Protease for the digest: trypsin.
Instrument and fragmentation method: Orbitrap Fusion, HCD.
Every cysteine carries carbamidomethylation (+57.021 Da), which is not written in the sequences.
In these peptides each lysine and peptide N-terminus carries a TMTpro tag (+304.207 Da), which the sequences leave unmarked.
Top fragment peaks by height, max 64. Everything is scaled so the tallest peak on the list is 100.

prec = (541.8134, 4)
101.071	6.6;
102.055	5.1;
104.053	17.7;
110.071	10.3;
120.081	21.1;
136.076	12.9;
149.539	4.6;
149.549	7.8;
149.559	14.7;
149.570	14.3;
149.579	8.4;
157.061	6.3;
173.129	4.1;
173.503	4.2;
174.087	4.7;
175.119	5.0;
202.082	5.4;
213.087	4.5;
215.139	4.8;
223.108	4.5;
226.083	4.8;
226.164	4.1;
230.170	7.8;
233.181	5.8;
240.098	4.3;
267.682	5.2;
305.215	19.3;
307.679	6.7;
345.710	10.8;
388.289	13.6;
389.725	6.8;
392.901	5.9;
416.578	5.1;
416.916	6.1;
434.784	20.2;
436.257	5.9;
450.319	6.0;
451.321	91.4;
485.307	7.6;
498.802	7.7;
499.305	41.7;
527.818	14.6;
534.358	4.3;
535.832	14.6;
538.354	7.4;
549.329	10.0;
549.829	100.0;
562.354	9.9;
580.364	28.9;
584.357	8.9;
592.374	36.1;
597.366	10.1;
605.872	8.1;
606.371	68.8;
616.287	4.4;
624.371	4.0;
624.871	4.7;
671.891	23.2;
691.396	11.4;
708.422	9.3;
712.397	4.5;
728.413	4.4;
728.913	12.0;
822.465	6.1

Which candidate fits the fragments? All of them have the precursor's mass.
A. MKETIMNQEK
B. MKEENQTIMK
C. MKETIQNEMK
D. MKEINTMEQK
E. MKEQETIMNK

Answer: A, MKETIMNQEK. In terms of matched b and y ions, the counts are 12 for A, 5 for B, 7 for C, 7 for D and 5 for E.

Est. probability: 99%
Matched peaks: 101.071 -> Imm-Q | 102.055 -> Imm-E | 104.053 -> Imm-M | 215.139 -> int TI | 226.164 -> y1²⁺ | 305.215 -> cleaved tag | 345.710 -> y3-H2O²⁺ | 434.784 -> b2²⁺ | 436.257 -> b1 | 451.321 -> y1 | 499.305 -> b3²⁺ | 549.829 -> b4²⁺ | 562.354 -> y2-H2O | 580.364 -> y2 | 597.366 -> b5-H2O²⁺ | 606.371 -> b5²⁺ | 671.891 -> b6²⁺ | 691.396 -> y3-NH3 | 708.422 -> y3 | 728.913 -> b7²⁺ | 822.465 -> y4